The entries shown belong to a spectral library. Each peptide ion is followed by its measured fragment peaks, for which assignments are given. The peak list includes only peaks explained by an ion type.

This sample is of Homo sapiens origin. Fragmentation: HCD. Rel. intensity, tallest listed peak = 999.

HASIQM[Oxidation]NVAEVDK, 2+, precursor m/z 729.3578
129.102 / 187 [y1-H2O]; 130.086 / 106 [y1-NH3];
147.113 / 217 [y1]; 181.108 / 437 [a2];
201.087 / 75 [internal AE]; 201.123 / 61 [internal SI];
209.103 / 999 [b2]; 244.129 / 60 [y2-H2O];
262.140 / 419 [y2]; 278.125 / 84 [b3-H2O];
296.135 / 187 [b3]; 342.661 / 58 [b6²⁺];
361.208 / 245 [y3]; 381.225 / 62 [a4];
391.209 / 109 [b4-H2O]; 399.681 / 112 [b7²⁺];
409.219 / 85 [b4]; 449.216 / 129 [b8²⁺];
472.238 / 59 [y4-H2O]; 490.251 / 122 [y4];
537.277 / 146 [b5]; 561.288 / 230 [y5];
734.358 / 61 [b7-CH4SO]; 1049.500 / 51 [y9]
Posterior probability: 0.99

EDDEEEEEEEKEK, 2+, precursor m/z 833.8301
102.056 / 517 [a1]; 129.104 / 672 [y1-H2O];
147.114 / 201 [y1]; 241.085 / 213 [internal EE-H2O];
245.079 / 677 [b2]; 258.146 / 414 [y2-H2O];
259.095 / 429 [internal EE]; 342.097 / 794 [b3-H2O];
360.106 / 444 [b3]; 404.253 / 451 [y3];
471.140 / 250 [b4-H2O]; 533.296 / 263 [y4];
600.179 / 157 [b5-H2O]; 662.342 / 174 [y5];
711.787 / 443 [y11²⁺]; 729.230 / 144 [b6-H2O];
769.301 / 146 [y12²⁺]; 791.379 / 520 [y6];
824.819 / 932 [p-H2O²⁺]; 920.419 / 592 [y7];
1031.453 / 227 [y8-H2O]; 1049.470 / 999 [y8];
1178.506 / 672 [y9]
Posterior probability: 0.99

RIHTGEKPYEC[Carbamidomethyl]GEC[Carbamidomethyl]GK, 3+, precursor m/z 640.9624
133.043 / 40 [Imm-C(cam)]; 136.076 / 27 [Imm-Y];
147.113 / 46 [y1]; 186.124 / 29 [y2-H2O];
204.134 / 73 [y2]; 233.128 / 170 [internal PY-CO];
240.134 / 59 [internal EK-H2O]; 258.145 / 28 [internal EK];
261.124 / 60 [internal PY]; 347.684 / 39 [b6²⁺];
364.165 / 306 [y3]; 390.169 / 59 [internal PYE];
402.730 / 34 [b7-H2O²⁺]; 407.249 / 141 [b3];
411.734 / 268 [b7²⁺]; 451.251 / 41 [b8-H2O²⁺];
460.258 / 148 [b8²⁺]; 490.289 / 37 [b4-H2O];
508.296 / 40 [b4]; 550.216 / 606 [y9²⁺];
565.319 / 117 [b5]; 606.310 / 113 [b10²⁺];
614.257 / 54 [y10²⁺]; 634.952 / 49 [p-H2O³⁺];
635.284 / 162 [p-NH3³⁺]; 666.366 / 228 [a6];
677.332 / 42 [b6-NH3]; 694.363 / 731 [b6];
710.256 / 311 [y6]; 779.361 / 116 [b13²⁺];
805.428 / 139 [b7-NH3]; 821.292 / 123 [y7-H2O];
822.458 / 999 [b7]; 839.299 / 377 [y7];
1002.368 / 370 [y8]; 1099.420 / 733 [y9]
Posterior probability: 0.85